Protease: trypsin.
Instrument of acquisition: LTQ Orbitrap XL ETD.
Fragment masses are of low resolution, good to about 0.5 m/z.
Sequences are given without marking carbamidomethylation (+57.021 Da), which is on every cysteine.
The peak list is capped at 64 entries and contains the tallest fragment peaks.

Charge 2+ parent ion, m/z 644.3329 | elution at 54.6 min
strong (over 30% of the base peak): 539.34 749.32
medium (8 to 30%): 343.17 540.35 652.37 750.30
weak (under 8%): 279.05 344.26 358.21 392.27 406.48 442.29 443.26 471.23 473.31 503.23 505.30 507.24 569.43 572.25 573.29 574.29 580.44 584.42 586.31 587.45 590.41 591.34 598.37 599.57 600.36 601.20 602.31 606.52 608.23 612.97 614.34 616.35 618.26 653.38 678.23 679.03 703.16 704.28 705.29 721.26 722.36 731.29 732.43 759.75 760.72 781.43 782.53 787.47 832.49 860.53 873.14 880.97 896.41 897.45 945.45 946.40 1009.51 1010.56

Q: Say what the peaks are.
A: y3 (343.17), y4 (442.29), y5 (539.34), y6 (652.37), y7 (781.43), y8 (896.41), y9 (1009.51), b2 (279.05), b4 (507.24), b6 (749.32), b8 (945.45), b5-H2O (618.26), b6-H2O (731.29), a5 (608.23), y5 iso1 (540.35), y6 iso1 (653.38), b6-H2O iso1 (732.43), b6 iso1 (750.30), y7 iso1 (782.53), y8 iso1 (897.45), b8 iso1 (946.40), y9 iso1 (1010.56)

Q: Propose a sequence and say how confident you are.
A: YDLDEIPVPAR 0.99

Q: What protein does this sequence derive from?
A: Uncharacterized protein (TCDM_08797, V5BBG5), residues 145 to 155.

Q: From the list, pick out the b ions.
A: b2, b4, b6 and b8.

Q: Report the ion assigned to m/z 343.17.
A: Assignment for m/z 343.17: y3, i.e. the last 3 residues (PAR), charge 1+.

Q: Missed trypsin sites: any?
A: Missed cleavages: none.